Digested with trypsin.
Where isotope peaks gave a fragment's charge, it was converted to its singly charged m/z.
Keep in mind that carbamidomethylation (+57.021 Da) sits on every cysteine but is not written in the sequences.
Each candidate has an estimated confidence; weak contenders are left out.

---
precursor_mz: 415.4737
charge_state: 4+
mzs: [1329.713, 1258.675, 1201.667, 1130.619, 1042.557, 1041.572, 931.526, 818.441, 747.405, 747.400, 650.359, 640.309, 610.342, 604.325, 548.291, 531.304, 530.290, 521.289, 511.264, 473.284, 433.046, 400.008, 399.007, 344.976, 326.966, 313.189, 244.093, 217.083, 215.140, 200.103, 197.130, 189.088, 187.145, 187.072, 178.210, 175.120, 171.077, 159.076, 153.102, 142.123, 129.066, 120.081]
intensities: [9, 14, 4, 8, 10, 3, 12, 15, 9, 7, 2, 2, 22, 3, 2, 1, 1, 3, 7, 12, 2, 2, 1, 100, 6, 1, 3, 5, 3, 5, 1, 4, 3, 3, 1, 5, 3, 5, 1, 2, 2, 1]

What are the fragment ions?
- 175.120: y1
- 473.284: y4
- 610.342: y5
- 747.400: y6
- 818.441: y7
- 931.526: y8
- 530.290: y9²⁺
- 1130.619: y10
- 1201.667: y11
- 1258.675: y12
- 1329.713: y13
- 215.140: b2
- 1042.557: y9-NH3
- 197.130: b2-H2O
- 187.145: a2
- 129.066: int. AG
- 159.076: int. DA-CO
- 187.072: int. DA
- 189.088: int. TD-CO
- 200.103: int. AQ
- 217.083: int. TD
- 244.093: int. DAG
- 313.189: int. AQL

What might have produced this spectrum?
- LTDAGAAQLAHHGLQR (confidence 99%)

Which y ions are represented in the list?
y1, y4, y5, y6, y7, y8, y9, y10, y11, y12 and y13.